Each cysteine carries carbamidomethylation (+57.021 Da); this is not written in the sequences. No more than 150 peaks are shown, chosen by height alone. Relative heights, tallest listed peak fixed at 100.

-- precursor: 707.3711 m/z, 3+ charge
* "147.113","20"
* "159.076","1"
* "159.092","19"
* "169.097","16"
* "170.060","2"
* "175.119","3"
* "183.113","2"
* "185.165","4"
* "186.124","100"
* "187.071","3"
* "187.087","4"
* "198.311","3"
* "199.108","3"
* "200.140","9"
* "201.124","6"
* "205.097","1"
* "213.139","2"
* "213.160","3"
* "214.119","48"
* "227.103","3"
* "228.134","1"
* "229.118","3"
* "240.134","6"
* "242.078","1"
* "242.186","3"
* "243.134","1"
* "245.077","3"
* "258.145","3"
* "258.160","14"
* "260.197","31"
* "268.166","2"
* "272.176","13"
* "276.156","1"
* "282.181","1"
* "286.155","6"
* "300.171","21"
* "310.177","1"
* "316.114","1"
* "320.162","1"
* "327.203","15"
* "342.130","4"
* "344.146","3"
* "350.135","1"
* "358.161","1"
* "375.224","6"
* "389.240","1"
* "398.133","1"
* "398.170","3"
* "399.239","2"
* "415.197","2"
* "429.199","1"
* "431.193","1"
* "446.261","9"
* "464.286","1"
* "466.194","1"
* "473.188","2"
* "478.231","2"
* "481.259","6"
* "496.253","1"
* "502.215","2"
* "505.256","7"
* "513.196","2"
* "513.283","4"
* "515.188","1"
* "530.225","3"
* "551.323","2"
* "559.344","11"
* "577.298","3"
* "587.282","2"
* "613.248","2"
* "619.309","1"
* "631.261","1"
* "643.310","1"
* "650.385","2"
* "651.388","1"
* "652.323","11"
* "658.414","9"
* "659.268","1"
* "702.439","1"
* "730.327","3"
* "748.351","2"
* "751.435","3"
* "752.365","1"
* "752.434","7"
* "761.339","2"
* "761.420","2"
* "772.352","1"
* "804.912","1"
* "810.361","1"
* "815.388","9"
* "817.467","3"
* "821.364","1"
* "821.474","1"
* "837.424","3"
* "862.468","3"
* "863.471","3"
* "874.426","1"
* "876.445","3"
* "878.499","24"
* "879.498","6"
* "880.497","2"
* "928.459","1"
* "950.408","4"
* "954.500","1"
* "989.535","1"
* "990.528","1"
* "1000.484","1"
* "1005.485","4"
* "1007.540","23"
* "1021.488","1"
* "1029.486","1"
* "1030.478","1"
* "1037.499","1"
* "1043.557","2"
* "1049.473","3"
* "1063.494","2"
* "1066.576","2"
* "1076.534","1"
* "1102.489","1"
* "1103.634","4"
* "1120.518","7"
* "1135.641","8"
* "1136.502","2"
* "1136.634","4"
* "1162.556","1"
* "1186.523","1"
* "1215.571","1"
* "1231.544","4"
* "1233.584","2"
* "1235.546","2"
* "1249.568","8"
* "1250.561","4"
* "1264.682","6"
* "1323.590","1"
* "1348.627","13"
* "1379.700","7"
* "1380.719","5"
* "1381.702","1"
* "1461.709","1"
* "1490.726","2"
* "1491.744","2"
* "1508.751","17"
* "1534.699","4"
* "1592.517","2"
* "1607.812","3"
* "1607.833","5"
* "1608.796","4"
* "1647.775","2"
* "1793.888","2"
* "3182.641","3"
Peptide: NVIWVEDEKEGYVLADIK (near certain)
Modified residues: none
Elemental formula: C97H150N22O31
Mass error: +3.6 ppm
Backbone bonds with an ion: 16 of 17
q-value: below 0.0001
Identified fragments:
147.113  y1
260.197  y2
375.224  y3
446.261  y4
559.344  y5
658.414  y6
821.474  y7
878.499  y8
1007.540  y9
1135.641  y10
1264.682  y11
1379.700  y12
1508.751  y13
1607.812  y14
1793.888  y15
214.119  b2
327.203  b3
513.283  b4
242.186  y2-18
989.535  y9-18
1490.726  y13-18
310.177  b3-17
496.253  b4-17
186.124  a2
185.165  int. VI-28
201.124  int. VE-28
213.160  int. VI
229.118  int. VE
240.134  int. EK-18
245.077  int. ED
258.145  int. EK
258.160  int. WV-28
272.176  int. IW-28
286.155  int. WV
300.171  int. IW
320.162  int. GYV
344.146  int. VED
350.135  int. EGY
399.239  int. VIW
415.197  int. WVE
473.188  int. VEDE
478.231  int. KEGY
502.215  int. EDEK
530.225  int. WVED
159.092  Imm-W
879.498  y8 isotope
880.497  y8 2nd isotope
Another precursor seems to contribute: ADELLKEEFPEDTLVIEK (3+), giving b2 187.071, y2 276.156, b3 316.114, y3 389.240, b4 429.199, y6 702.439, y7 817.467, b8 928.459, y9 1043.557

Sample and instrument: The analysed material came from Schistosoma mansoni. Experimental condition: material: esophageal fragment; time: adult, 45 days after mouse infection. For digestion, trypsin was used.